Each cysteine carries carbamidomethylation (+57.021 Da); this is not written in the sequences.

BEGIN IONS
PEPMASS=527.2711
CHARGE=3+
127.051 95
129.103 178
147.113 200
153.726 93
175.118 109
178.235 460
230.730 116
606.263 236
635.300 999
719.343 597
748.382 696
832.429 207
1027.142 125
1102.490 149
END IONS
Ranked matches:
- KNDTM(ox)ILIGETGSGK - highly likely, 90%
Modified residues: oxidation on M5
Calculated monoisotopic mass: 1578.7923 Da
Bonds covered: 5 of 14
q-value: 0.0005
Taxon: Trichoplusia ni
Peak labels: y1-18 129.103, y1 147.113, b5 606.263, y7 635.300, b6 719.343, y8 748.382, b7 832.429

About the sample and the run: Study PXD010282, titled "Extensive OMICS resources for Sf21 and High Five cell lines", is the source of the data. The study's record names Spodoptera frugiperda and Trichoplusia ni. Digestion protease: trypsin. Charge deconvolution was applied to those fragments whose charge was readable.